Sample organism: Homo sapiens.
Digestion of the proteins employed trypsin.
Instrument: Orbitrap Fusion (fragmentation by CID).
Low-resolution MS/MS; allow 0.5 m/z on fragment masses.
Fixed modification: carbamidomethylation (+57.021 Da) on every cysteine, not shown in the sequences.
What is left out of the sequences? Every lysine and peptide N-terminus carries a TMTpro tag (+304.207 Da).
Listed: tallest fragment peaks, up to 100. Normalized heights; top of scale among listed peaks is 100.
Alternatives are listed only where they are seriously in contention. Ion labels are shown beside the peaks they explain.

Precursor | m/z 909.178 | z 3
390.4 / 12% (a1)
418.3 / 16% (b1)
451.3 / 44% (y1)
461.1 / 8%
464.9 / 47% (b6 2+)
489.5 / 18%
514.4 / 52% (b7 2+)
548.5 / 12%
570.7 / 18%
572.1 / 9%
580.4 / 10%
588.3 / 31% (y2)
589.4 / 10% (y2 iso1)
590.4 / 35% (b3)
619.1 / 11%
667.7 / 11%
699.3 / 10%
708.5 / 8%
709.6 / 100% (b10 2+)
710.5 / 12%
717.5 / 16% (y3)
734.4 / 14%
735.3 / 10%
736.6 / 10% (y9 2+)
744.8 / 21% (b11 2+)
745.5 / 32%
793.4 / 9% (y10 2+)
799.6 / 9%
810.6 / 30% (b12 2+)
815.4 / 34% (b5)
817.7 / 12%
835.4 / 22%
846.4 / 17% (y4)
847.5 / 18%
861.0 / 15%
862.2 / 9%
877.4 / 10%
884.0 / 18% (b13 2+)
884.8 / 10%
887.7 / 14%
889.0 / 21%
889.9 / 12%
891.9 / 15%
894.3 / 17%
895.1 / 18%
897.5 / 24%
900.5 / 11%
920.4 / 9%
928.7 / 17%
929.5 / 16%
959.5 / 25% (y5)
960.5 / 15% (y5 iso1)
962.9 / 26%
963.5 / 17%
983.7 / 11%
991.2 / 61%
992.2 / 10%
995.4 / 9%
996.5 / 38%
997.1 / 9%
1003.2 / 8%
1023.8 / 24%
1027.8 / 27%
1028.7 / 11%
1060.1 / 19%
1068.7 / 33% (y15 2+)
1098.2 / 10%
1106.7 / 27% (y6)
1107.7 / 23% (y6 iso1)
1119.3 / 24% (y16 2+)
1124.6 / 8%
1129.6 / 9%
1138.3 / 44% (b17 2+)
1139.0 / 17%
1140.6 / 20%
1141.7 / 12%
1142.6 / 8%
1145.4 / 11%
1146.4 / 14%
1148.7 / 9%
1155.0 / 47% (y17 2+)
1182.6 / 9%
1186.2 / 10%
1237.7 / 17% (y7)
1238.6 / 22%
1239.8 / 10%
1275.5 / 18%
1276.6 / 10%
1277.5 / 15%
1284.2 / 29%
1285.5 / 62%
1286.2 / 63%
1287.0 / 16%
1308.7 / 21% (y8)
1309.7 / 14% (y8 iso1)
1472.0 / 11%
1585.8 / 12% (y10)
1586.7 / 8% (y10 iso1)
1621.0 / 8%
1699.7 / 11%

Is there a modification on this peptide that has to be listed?
None to report.

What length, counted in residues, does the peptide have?
18 residues long.

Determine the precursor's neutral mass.
Taking the proton mass 1.00728 off the m/z and then multiplying by 3 gives 2724.512 Da.

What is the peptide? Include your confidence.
{"IATPQIVINYAMFLEEHK": "very strong"}

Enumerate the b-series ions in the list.
b1, b3, b5, b6, b7, b10, b11, b12, b13 and b17.